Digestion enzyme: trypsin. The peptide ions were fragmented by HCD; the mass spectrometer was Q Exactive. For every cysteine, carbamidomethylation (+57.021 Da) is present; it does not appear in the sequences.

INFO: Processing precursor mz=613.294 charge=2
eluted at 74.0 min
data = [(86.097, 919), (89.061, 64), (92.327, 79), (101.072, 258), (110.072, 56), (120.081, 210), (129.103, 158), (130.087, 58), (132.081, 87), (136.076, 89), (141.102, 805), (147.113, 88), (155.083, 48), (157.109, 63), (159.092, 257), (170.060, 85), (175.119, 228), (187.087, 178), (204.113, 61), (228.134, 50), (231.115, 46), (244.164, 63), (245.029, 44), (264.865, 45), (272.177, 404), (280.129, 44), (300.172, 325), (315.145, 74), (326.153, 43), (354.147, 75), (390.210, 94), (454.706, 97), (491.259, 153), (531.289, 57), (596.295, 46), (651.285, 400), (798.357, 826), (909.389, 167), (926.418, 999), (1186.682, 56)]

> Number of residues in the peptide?
It contains 10 residues.

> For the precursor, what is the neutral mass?
Neutral mass = 2 × (m/z − 1.00728) = 1224.573 Da.

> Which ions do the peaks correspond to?
mz,ion
175.119,y1
390.210,y4
491.259,y5
651.285,y6
326.153,y6(2+)
798.357,y7
926.418,y8
300.172,b2
157.109,y1-H2O
909.389,y8-NH3
454.706,y8-H2O(2+)
272.177,a2
315.145,int WQ
86.097,Imm-L/I
101.072,Imm-Q
120.081,Imm-F
159.092,Imm-W

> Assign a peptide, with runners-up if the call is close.
IWQFCTGASR - 0.98

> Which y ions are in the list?
y1, y4, y5, y6, y7 and y8.

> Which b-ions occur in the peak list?
b2.